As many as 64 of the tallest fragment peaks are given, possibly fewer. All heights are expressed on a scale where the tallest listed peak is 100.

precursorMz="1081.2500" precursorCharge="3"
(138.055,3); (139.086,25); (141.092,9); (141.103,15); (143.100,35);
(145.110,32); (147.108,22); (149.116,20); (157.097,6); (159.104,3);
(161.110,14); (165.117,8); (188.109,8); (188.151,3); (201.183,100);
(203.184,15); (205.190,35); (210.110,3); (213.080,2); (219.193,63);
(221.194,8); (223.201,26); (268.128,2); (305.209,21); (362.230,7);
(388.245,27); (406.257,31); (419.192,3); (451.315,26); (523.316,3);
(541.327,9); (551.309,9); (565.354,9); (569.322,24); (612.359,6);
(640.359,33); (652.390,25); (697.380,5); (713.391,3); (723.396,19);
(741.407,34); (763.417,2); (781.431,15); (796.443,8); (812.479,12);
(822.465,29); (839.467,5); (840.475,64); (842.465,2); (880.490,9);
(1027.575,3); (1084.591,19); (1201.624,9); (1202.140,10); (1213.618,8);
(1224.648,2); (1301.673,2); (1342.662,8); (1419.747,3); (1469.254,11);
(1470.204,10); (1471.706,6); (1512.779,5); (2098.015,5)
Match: (+304.21)-TYATVPTSVNK(+304.21)EEEGFVESNK(+304.21), probability 99%
Elemental formula: C122[13C]21H229N34[15N]3O47; Error: -0.0 ppm; Intensity explained: 43%; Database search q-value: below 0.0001; Source protein: Hephaestin (A0A3Q1GL81); Taxon: Acanthochromis polyacanthus; Stretches of unproven order: P6-V9, N10-K11
Fragment assignments: 840.48 (b(5)), 741.41 (b(4)), 640.36 (b(3)), 406.26 (b(1)), 822.47 (b(5)-18), 451.32 (y(1)), 652.39 (y(3)), 569.32 (b(2)), 305.21 (intact tag), 723.40 (b(4)-18), 1084.59 (y(7)), 781.43 (y(4)), 812.48 (a(5)), 551.31 (b(2)-18), 880.49 (y(5)), 541.33 (a(2)), 565.35 (y(2)), 1201.62 (y(16)^2+), 1342.66 (y(9)), 1213.62 (y(8)), 1471.71 (y(10)), 612.36 (a(3)), 1027.58 (y(6)), 1224.65 (b(9)), 763.42 (y(4)-18), 1301.67 (y(18)^2+)

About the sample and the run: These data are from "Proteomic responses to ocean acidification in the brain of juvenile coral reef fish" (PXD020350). Origin (species): Acanthochromis polyacanthus. Recorded for this sample: material: whole brain; time: juvenile, 5 weeks old; extract: protein, tryptic peptides, SCX fractionated; mixed channels: control and elevated CO2 (short-term, long-term, inter-generational) for sensitive and tolerant parental phenotypes. The protein sample was treated with trypsin for digestion. Mass spectrometer: Q Exactive HF.